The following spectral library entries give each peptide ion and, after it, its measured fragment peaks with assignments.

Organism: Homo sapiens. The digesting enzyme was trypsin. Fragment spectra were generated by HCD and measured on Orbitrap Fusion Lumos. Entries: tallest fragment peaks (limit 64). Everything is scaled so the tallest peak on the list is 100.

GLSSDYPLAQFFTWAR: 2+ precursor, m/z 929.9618
110.071 15
120.081 21 imm(F)
129.102 17
130.086 5
136.075 21 imm(Y)
143.117 8 a2+
147.112 7
152.056 5
157.060 5
159.091 7 imm(W)
171.112 8 b2+
173.128 4 internal-LS-CO
175.119 10 y1+
178.255 100
183.149 9 internal-PL-CO
184.073 5
185.164 5
199.180 9
201.123 7 internal-LS
211.144 6 internal-PL
215.139 7
227.175 12
240.133 7 b3-H2O+
244.093 5
258.145 8 b3+
261.159 4
272.087 4 internal-SSD-H2O
282.180 5 internal-PLA
290.098 9 internal-SSD
424.183 5
432.234 6 y3+
442.194 8 b5-H2O+
460.204 6 b5+
533.284 5 y4+
595.273 4 a6+
605.258 4 b6-H2O+
619.332 10
623.264 5 b6+
669.375 4
680.351 8 y5+
700.538 4
705.874 5
758.414 5
817.250 4
827.418 13 y6+
830.421 5
834.405 5
853.581 4
882.444 4
920.226 5
955.480 12 y7+
1014.492 6 b10-H2O+
1026.516 22 y8+
1122.890 4
1139.597 11 y9+
1148.593 7
1219.647 7
1236.651 99 y10+
1337.693 4
1340.697 4
1399.712 10 y11+
1400.717 12 y11+ 13C
1514.742 6 y12+
1515.727 4
Match confidence: 99%

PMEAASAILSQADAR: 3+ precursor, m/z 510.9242
101.071 6 imm(Q)
104.053 5 imm(M)
110.071 3
120.081 6
136.062 5
136.076 5
143.118 3
158.100 5
173.129 7 internal-LS-CO
175.119 8 y1+
178.251 7
178.260 5
199.181 3
201.106 6 a2+
201.124 9 internal-LS
203.121 21
216.098 7 internal-SQ
229.101 6 b2+
231.116 5
246.156 51 y2+
251.122 6
251.151 3
271.638 4 y5-H2O++
315.646 3 y6-NH3++
320.642 7
324.160 3 y6++
341.698 3
358.144 18 b3+
361.184 10 y3+
397.214 9
412.183 3
429.181 19 b4+
432.221 26 y4+
498.202 7
499.299 4
500.218 14 b5+
542.268 3 y5-H2O+
543.253 6 y5-NH3+
552.278 8
560.279 26 y5+
569.239 29 b6-H2O+
576.318 6
587.250 11 b6+
612.277 4
614.296 4
629.300 4 y6-H2O+
630.290 10 y6-NH3+
640.276 28 b7-H2O+
647.311 100 y6+
658.287 35 b7+
665.363 9
689.401 5
742.385 5 y7-H2O+
743.334 5
753.361 4 b8-H2O+
760.395 48 y7+
771.371 18 b8+
779.405 3
790.449 24
793.421 10
864.457 14
873.477 4 y8+
889.517 3
890.409 5
Match confidence: 99%

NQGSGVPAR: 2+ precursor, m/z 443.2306
84.045 3 imm(Q-NH3)
84.081 6
86.097 8
87.055 9 a1+
88.039 5
91.058 5
102.055 3
104.071 2
110.071 15
115.050 4
129.102 8
130.086 3
132.077 18
133.043 4
136.076 5
147.113 4
149.045 34
156.077 12
159.113 5
162.022 3
167.056 25
169.097 2
171.149 11
175.119 8 y1+
178.250 3
178.260 2
179.049 13
187.108 3
199.108 3
199.144 3
209.056 5
221.085 91
226.083 9 b2-NH3+
227.103 9
239.095 100
243.109 8 b2+
252.110 3
257.125 3
266.078 2
272.172 19
280.096 3
281.052 9
285.010 13
299.062 30
322.116 2
326.182 6 y3-NH3+
328.163 2
343.209 21 y3+
355.071 24
377.204 5 y8-H2O++
417.691 2
425.713 3
426.207 3
439.195 2
499.299 10 y5+
568.215 2
586.331 10 y6+
643.353 37 y7+
689.320 9
699.342 4
754.384 4 y8-NH3+
773.379 2
781.394 5
786.374 3
Match confidence: 99%